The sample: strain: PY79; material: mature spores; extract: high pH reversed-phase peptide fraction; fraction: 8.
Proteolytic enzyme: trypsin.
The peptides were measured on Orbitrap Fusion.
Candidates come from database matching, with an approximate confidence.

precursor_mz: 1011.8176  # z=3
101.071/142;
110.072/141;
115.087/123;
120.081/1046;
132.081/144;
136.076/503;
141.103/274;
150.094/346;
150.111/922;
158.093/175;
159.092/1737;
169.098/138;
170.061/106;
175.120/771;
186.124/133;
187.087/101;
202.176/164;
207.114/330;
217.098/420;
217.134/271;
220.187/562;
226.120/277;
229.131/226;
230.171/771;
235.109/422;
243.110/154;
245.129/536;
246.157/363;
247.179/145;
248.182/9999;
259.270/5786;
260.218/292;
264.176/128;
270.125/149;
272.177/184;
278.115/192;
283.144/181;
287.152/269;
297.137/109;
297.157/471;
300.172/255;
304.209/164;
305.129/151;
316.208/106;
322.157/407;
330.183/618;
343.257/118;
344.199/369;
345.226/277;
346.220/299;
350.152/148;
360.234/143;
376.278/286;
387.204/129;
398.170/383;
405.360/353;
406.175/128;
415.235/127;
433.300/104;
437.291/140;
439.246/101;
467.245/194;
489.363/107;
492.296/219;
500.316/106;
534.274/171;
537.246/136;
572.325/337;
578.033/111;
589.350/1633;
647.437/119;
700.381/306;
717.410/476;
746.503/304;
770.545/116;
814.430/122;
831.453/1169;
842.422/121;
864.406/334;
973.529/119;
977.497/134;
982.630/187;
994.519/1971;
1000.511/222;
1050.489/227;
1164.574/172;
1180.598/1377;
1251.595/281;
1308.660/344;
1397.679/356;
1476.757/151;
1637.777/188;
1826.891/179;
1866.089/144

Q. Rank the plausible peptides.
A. FSLWYFRPQGDC[Carbamidomethyl]PAQWYNQPFVAR (prob. 99%)

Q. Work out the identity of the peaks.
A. {"Q immonium": 101.071, "F immonium": 120.081, "Y immonium": 136.076, "y1-NH3+": 158.093, "W immonium": 159.092, "y1+": 175.120, "a2+": 207.114, "b2-H2O+": 217.098, "y2-NH3+": 229.131, "b2+": 235.109, "y2+": 246.157, "int(PQG)": 283.144, "int(PAQ)": 297.157, "b3-H2O+": 330.183, "int(PFV)": 344.199, "y3+": 345.226, "int(SLW)": 387.204, "int(PQGD)": 398.170, "int(YNQ)": 406.175, "int(PFVA)": 415.235, "int(RPQG)": 439.246, "int(YFR)": 467.245, "y4+": 492.296, "b4+": 534.274, "y5-NH3+": 572.325, "y5+": 589.350, "y6-NH3+": 700.381, "y6+": 717.410, "y7-NH3+": 814.430, "y7+": 831.453, "y8-NH3+": 977.497, "y8+": 994.519, "b7+": 1000.511, "y9+": 1180.598, "y10+": 1308.660, "b11+": 1397.679, "y12+": 1476.757}

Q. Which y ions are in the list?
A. y1, y2, y3, y4, y5, y6, y7, y8, y9, y10 and y12.

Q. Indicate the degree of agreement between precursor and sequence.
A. Error +4.3 ppm vs. calculated m/z 1011.8133.